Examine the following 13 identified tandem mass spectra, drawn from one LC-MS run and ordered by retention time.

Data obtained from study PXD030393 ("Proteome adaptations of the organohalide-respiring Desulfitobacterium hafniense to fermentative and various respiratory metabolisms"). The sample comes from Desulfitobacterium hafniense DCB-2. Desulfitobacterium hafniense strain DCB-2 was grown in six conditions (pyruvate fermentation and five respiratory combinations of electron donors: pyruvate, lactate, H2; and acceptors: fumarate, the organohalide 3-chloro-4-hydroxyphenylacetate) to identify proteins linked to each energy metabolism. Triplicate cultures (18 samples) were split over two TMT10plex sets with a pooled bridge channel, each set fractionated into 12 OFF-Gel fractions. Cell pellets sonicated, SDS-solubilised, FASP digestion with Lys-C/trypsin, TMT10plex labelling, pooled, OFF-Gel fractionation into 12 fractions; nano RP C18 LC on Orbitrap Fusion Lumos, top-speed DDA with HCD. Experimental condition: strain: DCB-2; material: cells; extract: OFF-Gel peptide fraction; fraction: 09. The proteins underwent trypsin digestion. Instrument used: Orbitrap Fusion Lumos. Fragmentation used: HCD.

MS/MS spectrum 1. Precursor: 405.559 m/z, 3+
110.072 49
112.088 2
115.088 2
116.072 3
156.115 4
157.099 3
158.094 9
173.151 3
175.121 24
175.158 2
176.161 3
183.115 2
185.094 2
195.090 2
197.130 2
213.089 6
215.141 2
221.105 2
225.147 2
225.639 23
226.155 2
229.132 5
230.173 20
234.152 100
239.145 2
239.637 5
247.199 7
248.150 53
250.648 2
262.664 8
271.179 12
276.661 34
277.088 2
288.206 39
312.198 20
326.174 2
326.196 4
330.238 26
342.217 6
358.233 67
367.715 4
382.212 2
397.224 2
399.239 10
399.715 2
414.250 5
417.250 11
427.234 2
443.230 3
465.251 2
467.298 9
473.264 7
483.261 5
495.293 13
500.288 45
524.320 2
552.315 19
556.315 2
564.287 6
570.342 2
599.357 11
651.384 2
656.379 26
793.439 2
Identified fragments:
b(1): 358.233
b(2)^2+: 248.150
imm(H): 110.072
y(4)-64: 500.288
y(2): 288.206
b(3)^2+: 276.661
a(1): 330.238
y(6)-64: 656.379
y(1): 175.121
whole tag: 230.173
b(3): 552.315
b(2): 495.293
y(2)-17: 271.179
y(5)-64: 599.357
y(3): 417.250
y(3)-18: 399.239
y(1)-17: 158.094
a(2): 467.298
y(4): 564.287
b(2)-17^2+: 239.637
b(4)^2+: 326.196
internal GV: 157.099
internal HG: 195.090
b(4): 651.384
b(5)^2+: 399.715
y(7)-64: 793.439
imm(R-17): 112.088
b(2)-18^2+: 239.145
a(3): 524.320
internal M(ox)E: 277.088
Peptide call: (tmt)-QHGVM(ox)ELR (very high, 99%)
Monoisotopic mass: 1213.6440 Da
Intensity explained: 68%
Backbone bonds with an ion: 7 of 7
Observed mass: 1213.655 Da
Residues whose order the peaks leave open: none

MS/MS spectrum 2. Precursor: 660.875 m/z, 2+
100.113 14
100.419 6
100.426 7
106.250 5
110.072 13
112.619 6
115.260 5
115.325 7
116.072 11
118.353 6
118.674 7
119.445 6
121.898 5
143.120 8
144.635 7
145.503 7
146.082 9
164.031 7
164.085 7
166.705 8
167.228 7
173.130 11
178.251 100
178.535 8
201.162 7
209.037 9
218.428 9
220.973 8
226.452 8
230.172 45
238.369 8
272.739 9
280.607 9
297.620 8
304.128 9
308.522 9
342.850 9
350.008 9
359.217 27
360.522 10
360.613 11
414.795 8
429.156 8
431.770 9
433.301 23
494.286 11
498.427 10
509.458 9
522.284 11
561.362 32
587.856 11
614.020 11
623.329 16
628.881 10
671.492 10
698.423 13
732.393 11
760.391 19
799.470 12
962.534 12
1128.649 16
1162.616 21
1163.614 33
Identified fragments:
whole tag: 230.172
y(3): 561.362
b(1): 359.217
y(2): 433.301
b(4): 760.391
b(3): 623.329
y(4): 698.423
imm(H): 110.072
y(5): 799.470
y(6): 962.534
b(2): 522.284
a(2): 494.286
a(4): 732.393
Peptide call: (tmt)-EYTHQGK(tmt) (very high, 98%)
Monoisotopic mass: 1319.7239 Da
Intensity explained: 31%
Backbone bonds with an ion: 5 of 6
Observed mass: 1319.735 Da
Residues whose order the peaks leave open: G6-K7

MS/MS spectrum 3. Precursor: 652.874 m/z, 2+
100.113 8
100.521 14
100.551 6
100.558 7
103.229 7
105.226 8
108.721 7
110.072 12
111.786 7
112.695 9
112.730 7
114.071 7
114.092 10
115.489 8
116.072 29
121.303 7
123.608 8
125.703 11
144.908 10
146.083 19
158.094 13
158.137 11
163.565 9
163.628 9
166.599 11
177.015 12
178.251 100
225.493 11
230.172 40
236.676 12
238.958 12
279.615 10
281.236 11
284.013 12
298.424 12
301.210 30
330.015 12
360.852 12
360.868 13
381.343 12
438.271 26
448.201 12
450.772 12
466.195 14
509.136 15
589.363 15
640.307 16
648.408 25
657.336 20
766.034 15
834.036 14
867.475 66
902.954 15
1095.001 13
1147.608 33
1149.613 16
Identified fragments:
y(8): 867.475
whole tag: 230.172
b(1): 301.210
b(2): 438.271
b(4): 648.408
y(6): 657.336
y(6)-17: 640.307
y(1)-17: 158.094
imm(H): 110.072
Peptide call: (tmt)-AHPIPGEQAR (high, 90%)
Monoisotopic mass: 1303.7200 Da
Intensity explained: 28%
Backbone bonds with an ion: 3 of 9
Observed mass: 1303.733 Da
Residues whose order the peaks leave open: P3-I4, P5-R10

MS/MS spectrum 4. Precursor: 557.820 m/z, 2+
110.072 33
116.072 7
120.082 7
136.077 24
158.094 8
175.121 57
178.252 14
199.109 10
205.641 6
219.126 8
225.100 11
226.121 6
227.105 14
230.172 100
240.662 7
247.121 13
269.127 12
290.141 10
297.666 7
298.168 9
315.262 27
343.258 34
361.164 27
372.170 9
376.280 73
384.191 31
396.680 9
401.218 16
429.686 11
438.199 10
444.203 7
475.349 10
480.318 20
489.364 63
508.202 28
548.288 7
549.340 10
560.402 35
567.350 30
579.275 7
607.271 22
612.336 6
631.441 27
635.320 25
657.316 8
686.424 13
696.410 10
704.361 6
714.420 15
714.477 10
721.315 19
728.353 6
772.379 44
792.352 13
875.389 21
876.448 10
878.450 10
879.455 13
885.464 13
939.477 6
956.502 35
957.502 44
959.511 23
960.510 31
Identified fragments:
whole tag: 230.172
y(1): 175.121
y(6): 772.379
b(1): 343.258
imm(H): 110.072
y(3)-17: 384.191
b(3): 567.350
a(1): 315.262
y(5): 635.320
b(2): 480.318
y(3): 401.218
b(4): 714.420
a(4): 686.424
b(3)-18: 549.340
b(4)-18: 696.410
internal HSF: 372.170
y(1)-17: 158.094
y(4): 548.288
imm(F): 120.082
Peptide call: (tmt)-IHSFPER (very high, 98%)
Monoisotopic mass: 1113.6134 Da
Intensity explained: 39%
Backbone bonds with an ion: 5 of 6
Observed mass: 1113.625 Da
Residues whose order the peaks leave open: P5-E6

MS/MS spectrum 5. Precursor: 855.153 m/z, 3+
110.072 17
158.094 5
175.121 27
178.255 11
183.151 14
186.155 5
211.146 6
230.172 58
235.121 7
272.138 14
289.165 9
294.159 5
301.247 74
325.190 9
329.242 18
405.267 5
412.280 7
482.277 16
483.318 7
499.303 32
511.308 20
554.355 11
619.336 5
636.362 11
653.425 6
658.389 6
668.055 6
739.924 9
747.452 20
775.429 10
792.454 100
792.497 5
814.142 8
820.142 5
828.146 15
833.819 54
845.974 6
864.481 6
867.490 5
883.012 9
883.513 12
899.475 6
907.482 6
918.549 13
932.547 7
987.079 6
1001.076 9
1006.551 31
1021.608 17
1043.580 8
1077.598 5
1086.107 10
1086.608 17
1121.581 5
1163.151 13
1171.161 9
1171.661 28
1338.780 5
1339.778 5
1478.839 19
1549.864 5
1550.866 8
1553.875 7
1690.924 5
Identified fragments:
y(7): 792.454
a(1): 301.247
whole tag: 230.172
prec-64^3+: 833.819
y(4): 499.303
y(9): 1006.551
y(1): 175.121
y(11): 1478.839
b(1): 329.242
b(8)-64: 1021.608
imm(H): 110.072
y(4)-17: 482.277
internal PI-28: 183.151
y(2)-17: 272.138
y(5): 636.362
b(4)-64: 554.355
y(7)-17: 775.429
y(11)^2+: 739.924
internal PIN: 325.190
y(2): 289.165
b(3)-64: 483.318
b(2)-64: 412.280
internal HP: 235.121
y(8): 907.482
internal PI: 211.146
b(5)-64: 653.425
internal PDK(tmt)DVD: 899.475
y(13): 1690.924
internal GVH: 294.159
y(5)-17: 619.336
y(10): 1121.581
y(1)-17: 158.094
Peptide call: (tmt)-VM(ox)AAVRPDK(tmt)DVDGVHPINR (very high, 99%)
Monoisotopic mass: 2562.4106 Da
Intensity explained: 67%
Backbone bonds with an ion: 11 of 18
Observed mass: 2562.437 Da
Residues whose order the peaks leave open: M2-R6, P7-D8, G13-V14, P16-I17

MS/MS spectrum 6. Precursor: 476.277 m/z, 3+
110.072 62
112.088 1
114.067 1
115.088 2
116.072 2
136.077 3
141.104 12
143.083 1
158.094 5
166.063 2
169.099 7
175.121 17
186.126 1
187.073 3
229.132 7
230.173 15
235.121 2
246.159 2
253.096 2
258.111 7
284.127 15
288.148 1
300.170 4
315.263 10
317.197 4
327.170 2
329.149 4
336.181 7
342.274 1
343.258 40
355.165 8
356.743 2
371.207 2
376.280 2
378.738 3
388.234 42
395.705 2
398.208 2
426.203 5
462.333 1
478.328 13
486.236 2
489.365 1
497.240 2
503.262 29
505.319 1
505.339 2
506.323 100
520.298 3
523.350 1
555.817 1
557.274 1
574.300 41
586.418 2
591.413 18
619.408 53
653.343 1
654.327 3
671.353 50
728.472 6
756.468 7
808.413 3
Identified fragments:
b(2): 506.323
imm(H): 110.072
b(3): 619.408
y(7): 671.353
y(4): 388.234
y(6): 574.300
b(1): 343.258
y(5): 503.262
a(3): 591.413
y(1): 175.121
internal PAD: 284.127
whole tag: 230.173
a(2): 478.328
internal PA-28: 141.104
a(1): 315.263
internal PADA: 355.165
b(4): 756.468
internal ADA: 258.111
y(7)^2+: 336.181
internal PA: 169.099
y(2)-17: 229.132
a(4): 728.472
y(1)-17: 158.094
internal PADAA: 426.203
y(3): 317.197
internal ADAA: 329.149
y(3)-17: 300.170
imm(Y): 136.077
y(7)-17: 654.327
b(7)^2+: 520.298
y(8): 808.413
b(4)^2+: 378.738
internal AD: 187.073
y(2): 246.159
y(5)-17: 486.236
y(4)-17: 371.207
internal HP: 235.121
y(8)-18^2+: 395.705
internal PADAAA: 497.240
internal AA-28: 115.088
y(7)-18: 653.343
b(8)^2+: 555.817
internal AA: 143.083
imm(R-17): 112.088
y(6)-17: 557.274
Peptide call: (tmt)-LYIHPADAAAR (very high, 99%)
Monoisotopic mass: 1425.7931 Da
Intensity explained: 96%
Backbone bonds with an ion: 10 of 10
Observed mass: 1425.809 Da
Residues whose order the peaks leave open: none

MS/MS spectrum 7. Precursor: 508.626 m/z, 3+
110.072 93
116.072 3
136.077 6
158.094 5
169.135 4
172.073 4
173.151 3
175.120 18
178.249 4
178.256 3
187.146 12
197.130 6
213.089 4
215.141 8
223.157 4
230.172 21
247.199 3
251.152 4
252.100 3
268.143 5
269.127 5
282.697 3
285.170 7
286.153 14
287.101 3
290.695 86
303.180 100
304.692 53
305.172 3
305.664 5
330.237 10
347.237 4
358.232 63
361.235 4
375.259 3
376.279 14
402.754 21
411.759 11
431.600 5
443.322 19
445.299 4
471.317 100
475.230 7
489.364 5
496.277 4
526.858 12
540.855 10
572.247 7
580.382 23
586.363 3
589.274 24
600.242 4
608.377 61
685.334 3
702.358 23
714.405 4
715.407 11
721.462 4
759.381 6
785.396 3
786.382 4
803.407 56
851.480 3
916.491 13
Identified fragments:
b(2): 471.317
y(2): 303.180
imm(H): 110.072
b(1): 358.232
b(3): 608.377
y(7): 803.407
b(3)^2+: 304.692
y(5): 589.274
y(6): 702.358
a(3): 580.382
whole tag: 230.172
b(5)-18^2+: 402.754
a(2): 443.322
y(1): 175.120
y(2)-17: 286.153
y(8): 916.491
internal IT-28: 187.146
b(5)^2+: 411.759
a(1): 330.237
internal IT: 215.141
y(4): 475.230
y(2)-18: 285.170
y(5)-17: 572.247
internal IT-18: 197.130
y(1)-17: 158.094
internal LH-28: 223.157
b(4)^2+: 361.235
y(7)-17: 786.382
internal LH: 251.152
internal NG: 172.073
b(4): 721.462
y(7)-18: 785.396
internal NGD: 287.101
y(6)-17: 685.334
Peptide call: (tmt)-QLHITLNGDQR (very high, 99%)
Monoisotopic mass: 1522.8419 Da
Intensity explained: 78%
Backbone bonds with an ion: 9 of 10
Observed mass: 1522.856 Da
Residues whose order the peaks leave open: G8-D9

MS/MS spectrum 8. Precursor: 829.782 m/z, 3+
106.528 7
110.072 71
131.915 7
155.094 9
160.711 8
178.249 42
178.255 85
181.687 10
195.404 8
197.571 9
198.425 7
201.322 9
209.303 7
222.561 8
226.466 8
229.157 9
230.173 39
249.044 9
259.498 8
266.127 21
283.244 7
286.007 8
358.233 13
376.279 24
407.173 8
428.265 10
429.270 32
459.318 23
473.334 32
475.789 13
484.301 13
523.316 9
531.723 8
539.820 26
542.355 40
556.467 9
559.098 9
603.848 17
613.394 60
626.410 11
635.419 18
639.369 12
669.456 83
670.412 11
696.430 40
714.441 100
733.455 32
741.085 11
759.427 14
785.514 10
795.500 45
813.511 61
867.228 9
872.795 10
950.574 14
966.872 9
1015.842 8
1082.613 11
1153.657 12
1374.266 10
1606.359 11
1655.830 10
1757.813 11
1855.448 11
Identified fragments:
b(6): 714.441
y(4)-64: 669.456
imm(H): 110.072
b(7): 813.511
b(5): 613.394
b(7)-18: 795.500
b(6)-18: 696.430
b(4): 542.355
whole tag: 230.173
b(3): 429.270
y(4): 733.455
b(9)^2+: 539.820
y(1): 376.279
y(2)-64: 459.318
internal HQ: 266.127
b(10)^2+: 603.848
b(8): 950.574
b(8)^2+: 475.789
b(2): 358.233
b(11)^2+: 639.369
a(7): 785.514
y(2): 523.316
Peptide call: (tmt)-GAAIATVHQQAGSAM(ox)DPIM(ox)K(tmt) (very high, 99%)
Monoisotopic mass: 2486.3027 Da
Intensity explained: 60%
Backbone bonds with an ion: 13 of 19
Observed mass: 2486.324 Da
Residues whose order the peaks leave open: G1-A2, G12-D16, P17-I18

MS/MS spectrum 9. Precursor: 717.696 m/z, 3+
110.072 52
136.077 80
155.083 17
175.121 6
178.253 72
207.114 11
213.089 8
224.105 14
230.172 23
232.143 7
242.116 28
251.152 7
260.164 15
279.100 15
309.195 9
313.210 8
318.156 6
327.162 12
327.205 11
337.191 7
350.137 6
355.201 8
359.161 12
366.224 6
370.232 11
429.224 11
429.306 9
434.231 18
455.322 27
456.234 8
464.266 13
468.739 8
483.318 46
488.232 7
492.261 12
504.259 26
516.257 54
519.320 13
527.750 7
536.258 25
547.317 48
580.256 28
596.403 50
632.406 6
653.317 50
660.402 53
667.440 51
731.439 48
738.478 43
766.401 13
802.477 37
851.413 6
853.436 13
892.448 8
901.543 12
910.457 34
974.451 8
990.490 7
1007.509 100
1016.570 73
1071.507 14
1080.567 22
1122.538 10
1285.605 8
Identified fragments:
y(10)-64: 1007.509
imm(Y): 136.077
b(8)-64: 1016.570
y(5)-64: 516.257
b(4): 660.402
imm(H): 110.072
b(5)-64: 667.440
y(6)-64: 653.317
b(4)-64: 596.403
b(3): 547.317
b(5): 731.439
b(3)-64: 483.318
b(6)-64: 738.478
b(6): 802.477
y(9)-64: 910.457
internal PGS: 242.116
y(5): 580.256
y(10)-64^2+: 504.259
y(10)^2+: 536.258
whole tag: 230.172
b(8): 1080.567
b(2): 434.231
y(10): 1071.507
internal PGS-18: 224.105
y(7)-64: 766.401
a(3): 519.320
y(8)-64: 853.436
y(6)^2+: 359.161
internal PGSLH: 492.261
y(6)-64^2+: 327.162
b(7)-64: 901.543
y(4)-64: 429.224
b(2)-64: 370.232
y(11)-64: 1122.538
internal PGSL: 355.201
y(9): 974.451
y(12)-64: 1285.605
y(2): 232.143
y(10)-17^2+: 527.750
a(4): 632.406
y(1): 175.121
internal AYD: 350.137
Peptide call: (tmt)-M(ox)GIIAAYDPGSLHSNM(ox)GR (very high, 99%)
Monoisotopic mass: 2150.0451 Da
Intensity explained: 81%
Backbone bonds with an ion: 11 of 17
Observed mass: 2150.066 Da
Residues whose order the peaks leave open: M1-G2, Y7-D8, G10-L12, S14-M16

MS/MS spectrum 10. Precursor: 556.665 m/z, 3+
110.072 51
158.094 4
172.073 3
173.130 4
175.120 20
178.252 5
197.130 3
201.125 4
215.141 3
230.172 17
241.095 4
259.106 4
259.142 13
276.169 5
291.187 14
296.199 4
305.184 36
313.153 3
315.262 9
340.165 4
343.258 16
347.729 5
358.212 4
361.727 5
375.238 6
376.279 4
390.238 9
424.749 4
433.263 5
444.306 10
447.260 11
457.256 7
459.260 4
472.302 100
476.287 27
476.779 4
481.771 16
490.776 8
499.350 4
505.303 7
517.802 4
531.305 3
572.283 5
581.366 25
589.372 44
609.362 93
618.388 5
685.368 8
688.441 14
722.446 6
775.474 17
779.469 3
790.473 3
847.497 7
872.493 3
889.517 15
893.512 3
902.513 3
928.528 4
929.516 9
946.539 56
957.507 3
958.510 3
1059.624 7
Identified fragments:
b(2): 472.302
b(3): 609.362
y(9): 946.539
imm(H): 110.072
y(5): 589.372
b(3)^2+: 305.184
y(4): 476.287
a(3): 581.366
y(1): 175.120
whole tag: 230.172
y(7): 775.474
b(1): 343.258
b(7)-18^2+: 481.771
y(8): 889.517
y(6): 688.441
y(2)-17: 259.142
b(6)^2+: 447.260
a(2): 444.306
b(5)^2+: 390.238
y(9)-17: 929.516
a(1): 315.262
b(7)^2+: 490.776
y(10): 1059.624
y(3): 375.238
b(4): 722.446
b(4)^2+: 361.727
y(2): 276.169
internal GNS-18: 241.095
y(9)-18: 928.528
y(3)-17: 358.212
y(4)-17: 459.260
y(1)-17: 158.094
internal GNS: 259.106
internal TV: 201.125
internal TV-28: 173.130
b(8)-18^2+: 531.305
b(5): 779.469
y(8)-17: 872.493
internal IT: 215.141
b(6): 893.512
internal GN: 172.073
internal IT-18: 197.130
Peptide call: (tmt)-IEHIGNSVITVTR (very high, 99%)
Monoisotopic mass: 1666.9569 Da
Intensity explained: 86%
Backbone bonds with an ion: 12 of 12
Observed mass: 1666.973 Da
Residues whose order the peaks leave open: none

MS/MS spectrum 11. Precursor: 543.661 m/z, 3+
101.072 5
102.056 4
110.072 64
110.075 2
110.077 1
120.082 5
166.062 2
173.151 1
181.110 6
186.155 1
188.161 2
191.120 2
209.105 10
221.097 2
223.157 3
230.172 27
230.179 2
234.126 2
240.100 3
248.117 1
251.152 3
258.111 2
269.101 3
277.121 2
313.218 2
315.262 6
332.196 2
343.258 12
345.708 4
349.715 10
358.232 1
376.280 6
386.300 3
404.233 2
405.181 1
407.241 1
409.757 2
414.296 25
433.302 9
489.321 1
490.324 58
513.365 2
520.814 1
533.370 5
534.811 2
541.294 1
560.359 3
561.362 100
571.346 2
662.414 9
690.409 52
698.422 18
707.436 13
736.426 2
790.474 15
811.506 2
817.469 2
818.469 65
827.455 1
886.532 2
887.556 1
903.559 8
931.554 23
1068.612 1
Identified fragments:
b(3): 561.362
b(5): 818.469
imm(H): 110.072
y(3): 490.324
b(4): 690.409
whole tag: 230.172
b(2): 414.296
b(6): 931.554
y(5): 698.422
a(5): 790.474
b(1): 343.258
internal HA: 209.105
y(5)^2+: 349.715
a(4): 662.414
y(2): 433.302
a(6): 903.559
y(1): 376.280
a(1): 315.262
internal HA-28: 181.110
a(3): 533.370
imm(Q): 101.072
imm(F): 120.082
imm(E): 102.056
internal LH: 251.152
internal LH-28: 223.157
a(2): 386.300
internal EQ-18: 240.100
y(6): 811.506
b(7)^2+: 534.811
internal FE: 277.121
internal EQ: 258.111
internal FEQ: 405.181
b(7): 1068.612
Peptide call: (tmt)-LAFEQLHAGGK(tmt) (very high, 99%)
Monoisotopic mass: 1627.9452 Da
Intensity explained: 89%
Backbone bonds with an ion: 10 of 10
Observed mass: 1627.961 Da
Residues whose order the peaks leave open: none

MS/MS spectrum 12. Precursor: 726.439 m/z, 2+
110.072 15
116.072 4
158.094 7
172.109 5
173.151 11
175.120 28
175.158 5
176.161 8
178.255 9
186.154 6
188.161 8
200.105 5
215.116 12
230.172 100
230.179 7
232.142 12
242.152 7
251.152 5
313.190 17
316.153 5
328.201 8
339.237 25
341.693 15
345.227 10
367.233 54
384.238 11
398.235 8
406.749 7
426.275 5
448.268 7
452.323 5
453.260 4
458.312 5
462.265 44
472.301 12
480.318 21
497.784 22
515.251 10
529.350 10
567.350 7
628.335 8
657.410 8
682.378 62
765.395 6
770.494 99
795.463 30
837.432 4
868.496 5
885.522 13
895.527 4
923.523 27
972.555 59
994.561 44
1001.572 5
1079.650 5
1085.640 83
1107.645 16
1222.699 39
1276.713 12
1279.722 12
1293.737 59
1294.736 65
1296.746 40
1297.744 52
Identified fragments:
whole tag: 230.172
y(7): 770.494
y(10): 1085.640
b(4): 682.378
y(9): 972.555
b(1): 367.233
b(6)^2+: 462.265
b(7): 994.561
b(5): 795.463
y(1): 175.120
b(6): 923.523
a(1): 339.237
b(7)^2+: 497.784
b(2): 480.318
internal IQA: 313.190
b(8): 1107.645
imm(H): 110.072
y(8): 885.522
y(2): 232.142
y(2)-17: 215.116
y(5): 529.350
y(3): 345.227
b(5)^2+: 398.235
y(3)-17: 328.201
y(6): 657.410
y(1)-17: 158.094
internal IQ: 242.152
b(3): 567.350
y(4): 458.312
internal QA-28: 172.109
a(2): 452.323
internal QA: 200.105
a(8): 1079.650
internal LSD: 316.153
y(8)-17: 868.496
internal IQAI: 426.275
b(6)-18^2+: 453.260
a(6): 895.527
Peptide call: (tmt)-HLSDIQAIIGR (very high, 99%)
Monoisotopic mass: 1450.8459 Da
Intensity explained: 68%
Backbone bonds with an ion: 10 of 10
Observed mass: 1450.863 Da
Residues whose order the peaks leave open: none

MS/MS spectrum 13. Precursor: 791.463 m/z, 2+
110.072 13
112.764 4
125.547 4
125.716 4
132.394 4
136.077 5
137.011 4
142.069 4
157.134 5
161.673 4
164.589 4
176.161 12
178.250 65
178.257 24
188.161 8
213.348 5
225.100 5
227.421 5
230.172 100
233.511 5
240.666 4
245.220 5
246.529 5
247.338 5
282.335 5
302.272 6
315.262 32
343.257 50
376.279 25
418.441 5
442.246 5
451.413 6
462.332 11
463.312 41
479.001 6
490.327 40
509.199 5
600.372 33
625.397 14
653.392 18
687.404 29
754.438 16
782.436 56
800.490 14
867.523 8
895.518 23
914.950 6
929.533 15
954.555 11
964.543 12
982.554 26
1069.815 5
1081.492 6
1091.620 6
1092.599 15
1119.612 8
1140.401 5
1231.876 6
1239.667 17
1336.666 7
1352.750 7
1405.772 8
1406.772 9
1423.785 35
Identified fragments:
whole tag: 230.172
b(4): 782.436
b(1): 343.257
y(2): 463.312
b(2): 490.327
y(3): 600.372
a(1): 315.262
y(4): 687.404
b(6): 982.554
y(1): 376.279
b(5): 895.518
b(3): 653.392
y(8): 1239.667
a(4): 754.438
y(7): 1092.599
y(6): 929.533
y(5): 800.490
a(3): 625.397
imm(H): 110.072
b(6)-18: 964.543
a(2): 462.332
a(6): 954.555
b(7): 1119.612
a(5): 867.523
a(7): 1091.620
internal SH: 225.100
imm(Y): 136.077
Peptide call: (tmt)-LFYELSHSK(tmt) (very high, 99%)
Monoisotopic mass: 1580.8968 Da
Intensity explained: 67%
Backbone bonds with an ion: 8 of 8
Observed mass: 1580.911 Da
Residues whose order the peaks leave open: none